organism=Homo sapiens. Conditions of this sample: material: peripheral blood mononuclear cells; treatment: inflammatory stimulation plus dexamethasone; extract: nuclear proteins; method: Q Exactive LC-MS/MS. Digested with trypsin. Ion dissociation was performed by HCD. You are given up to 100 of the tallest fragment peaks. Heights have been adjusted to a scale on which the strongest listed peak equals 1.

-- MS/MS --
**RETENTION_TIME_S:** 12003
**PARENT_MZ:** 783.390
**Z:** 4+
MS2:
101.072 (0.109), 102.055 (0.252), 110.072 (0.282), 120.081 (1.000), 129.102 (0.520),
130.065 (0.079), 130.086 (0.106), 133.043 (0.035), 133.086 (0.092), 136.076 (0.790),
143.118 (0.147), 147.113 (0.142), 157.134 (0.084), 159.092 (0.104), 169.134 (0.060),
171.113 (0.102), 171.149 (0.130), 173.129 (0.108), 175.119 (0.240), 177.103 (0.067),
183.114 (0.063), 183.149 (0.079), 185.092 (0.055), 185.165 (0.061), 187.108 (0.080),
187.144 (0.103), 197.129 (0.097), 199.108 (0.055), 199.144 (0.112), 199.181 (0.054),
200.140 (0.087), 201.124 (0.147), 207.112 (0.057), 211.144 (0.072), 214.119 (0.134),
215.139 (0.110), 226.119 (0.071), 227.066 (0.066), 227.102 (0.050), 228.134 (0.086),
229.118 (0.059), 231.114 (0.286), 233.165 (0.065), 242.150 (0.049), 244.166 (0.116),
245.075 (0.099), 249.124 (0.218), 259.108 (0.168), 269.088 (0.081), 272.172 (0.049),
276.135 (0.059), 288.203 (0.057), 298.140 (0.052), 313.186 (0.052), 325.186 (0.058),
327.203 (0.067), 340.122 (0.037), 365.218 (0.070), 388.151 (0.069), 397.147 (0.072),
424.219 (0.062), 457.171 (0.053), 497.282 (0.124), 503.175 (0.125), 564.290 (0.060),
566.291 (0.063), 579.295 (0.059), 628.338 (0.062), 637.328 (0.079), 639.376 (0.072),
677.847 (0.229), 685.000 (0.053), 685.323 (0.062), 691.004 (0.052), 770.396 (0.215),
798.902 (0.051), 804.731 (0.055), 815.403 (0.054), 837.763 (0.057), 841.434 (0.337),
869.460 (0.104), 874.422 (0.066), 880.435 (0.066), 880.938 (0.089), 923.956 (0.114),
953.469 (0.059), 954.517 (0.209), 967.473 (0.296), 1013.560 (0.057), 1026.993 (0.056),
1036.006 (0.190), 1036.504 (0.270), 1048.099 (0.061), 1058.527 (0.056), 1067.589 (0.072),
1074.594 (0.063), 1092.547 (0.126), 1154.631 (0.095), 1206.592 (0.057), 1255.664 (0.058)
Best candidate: EFEDVVNILHSSYLEPTSVTNFNYRR picked at isotope +1 (0.85)
Modified residues: none; Molecular formula: C140H209N37O45; Calculated mass: 3128.5203 Da; Intensity explained: 41%; Observed mass: 3129.531 Da (M+1 peak)
Fragment assignments: 102.06 = a1, 110.07 = imm H, 120.08 = imm F, 136.08 = imm Y, 175.12 = y1, 249.12 = a2, 259.11 = b2-H2O, 313.19 = internal VVN, 327.20 = internal VNI, 388.15 = b3-H2O, 503.18 = b4-H2O, 677.85 = y11^2, 691.00 = y17^3, 798.90 = y13^2, 815.40 = b14-NH3^2, 880.44 = y14^2, 880.94 = y14^2 iso1, 923.96 = y15^2, 953.47 = y7-NH3, 967.47 = y16^2, 1026.99 = y17-H2O^2, 1036.01 = y17^2, 1036.50 = y17^2 iso1, 1092.55 = y18^2